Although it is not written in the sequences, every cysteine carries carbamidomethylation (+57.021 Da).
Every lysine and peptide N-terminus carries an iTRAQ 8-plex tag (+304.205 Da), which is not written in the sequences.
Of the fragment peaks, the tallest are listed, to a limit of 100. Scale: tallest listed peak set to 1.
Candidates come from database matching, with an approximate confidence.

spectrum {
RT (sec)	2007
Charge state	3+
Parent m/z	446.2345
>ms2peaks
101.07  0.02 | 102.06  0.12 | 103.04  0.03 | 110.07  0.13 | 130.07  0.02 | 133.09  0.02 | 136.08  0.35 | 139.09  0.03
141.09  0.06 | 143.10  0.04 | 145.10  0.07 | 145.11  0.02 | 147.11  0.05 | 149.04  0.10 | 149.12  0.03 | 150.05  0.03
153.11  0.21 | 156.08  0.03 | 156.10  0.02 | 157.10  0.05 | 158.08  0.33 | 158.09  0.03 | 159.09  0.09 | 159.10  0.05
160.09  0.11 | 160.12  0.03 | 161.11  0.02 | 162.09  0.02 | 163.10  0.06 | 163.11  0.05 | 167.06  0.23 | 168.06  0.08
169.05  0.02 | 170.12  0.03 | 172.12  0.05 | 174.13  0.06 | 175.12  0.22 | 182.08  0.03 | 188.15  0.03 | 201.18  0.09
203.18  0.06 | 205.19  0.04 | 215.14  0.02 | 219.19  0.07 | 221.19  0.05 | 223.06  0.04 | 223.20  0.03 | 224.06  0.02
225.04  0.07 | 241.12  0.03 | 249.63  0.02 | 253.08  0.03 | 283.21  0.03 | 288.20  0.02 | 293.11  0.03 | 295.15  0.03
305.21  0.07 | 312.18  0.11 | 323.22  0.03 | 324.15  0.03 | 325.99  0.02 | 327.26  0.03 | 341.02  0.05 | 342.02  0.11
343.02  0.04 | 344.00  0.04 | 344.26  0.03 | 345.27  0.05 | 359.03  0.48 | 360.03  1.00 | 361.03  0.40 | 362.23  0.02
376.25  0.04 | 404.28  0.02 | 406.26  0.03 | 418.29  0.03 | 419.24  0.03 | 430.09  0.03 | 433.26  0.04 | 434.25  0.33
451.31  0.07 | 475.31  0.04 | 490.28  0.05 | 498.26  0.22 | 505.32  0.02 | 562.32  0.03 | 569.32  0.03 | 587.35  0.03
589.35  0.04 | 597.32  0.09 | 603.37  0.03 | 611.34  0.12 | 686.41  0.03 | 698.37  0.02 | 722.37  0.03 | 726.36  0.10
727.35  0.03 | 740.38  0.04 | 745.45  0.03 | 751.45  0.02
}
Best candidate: EYEIWHR (99%)
Chemical formula: C55[13C]7H89N16[15N]O16 | Theoretical neutral mass: 1335.6878 Da | Backbone bonds with an ion: 6 of 6 | Residues whose order the peaks leave open: none
Interpreted peaks: y1+ 175.12 | y2+ 312.18 | y3+ 498.26 | y3++ 249.63 | y4+ 611.34 | y5+ 740.38 | b1+ 434.25 | b2+ 597.32 | b3+ 726.36 | y1-NH3+ 158.09 | y2-NH3+ 295.15 | y3-NH3++ 241.12 | y5-H2O+ 722.37 | a1+ 406.26 | a2+ 569.32 | a3+ 698.37 | imm E 102.06 | imm H 110.07 | imm Y 136.08 | imm W 159.09

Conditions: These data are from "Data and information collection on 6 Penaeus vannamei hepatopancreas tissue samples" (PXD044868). organism=Penaeus vannamei. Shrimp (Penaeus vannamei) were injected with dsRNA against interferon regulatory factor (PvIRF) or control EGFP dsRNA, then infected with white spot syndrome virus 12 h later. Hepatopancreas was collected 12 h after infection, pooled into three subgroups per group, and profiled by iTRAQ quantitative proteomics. Experimental condition: material: hepatopancreas; treatment: white spot syndrome virus infection; time: 12 h post infection. Digestion protease: trypsin. MS instrument: Q Exactive HF.